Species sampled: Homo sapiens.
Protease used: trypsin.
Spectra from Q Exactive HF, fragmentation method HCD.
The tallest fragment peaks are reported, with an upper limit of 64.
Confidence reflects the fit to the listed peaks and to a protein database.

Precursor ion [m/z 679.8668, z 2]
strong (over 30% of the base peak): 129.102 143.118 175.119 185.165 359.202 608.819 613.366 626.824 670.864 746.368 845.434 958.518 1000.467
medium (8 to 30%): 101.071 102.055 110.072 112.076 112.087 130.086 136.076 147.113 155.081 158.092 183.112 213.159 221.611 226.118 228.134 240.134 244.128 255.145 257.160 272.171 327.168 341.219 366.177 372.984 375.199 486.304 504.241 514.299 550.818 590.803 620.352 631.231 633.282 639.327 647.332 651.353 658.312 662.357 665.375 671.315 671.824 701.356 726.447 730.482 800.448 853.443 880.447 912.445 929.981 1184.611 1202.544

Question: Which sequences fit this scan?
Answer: GSNK[Methyl]LVIEEAER 0.90

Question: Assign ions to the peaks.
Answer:
imm(E): 102.055
imm(R-NH3): 112.087
y1-NH3: 158.092
y1: 175.119
y3: 375.199
a5: 486.304
y4: 504.241
b5: 514.299
y9^2: 550.818
b6: 613.366
y5: 633.282
y11^2: 651.353
precursor-H2O^2: 670.864
b7: 726.447
y6: 746.368
y7: 845.434
y8: 958.518
b11: 1184.611

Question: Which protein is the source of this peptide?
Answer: T-complex protein 1 subunit delta (CCT4, P50991), residues 392 to 403.

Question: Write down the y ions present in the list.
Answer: y1, y3, y4, y5, y6, y7, y8, y9 and y11.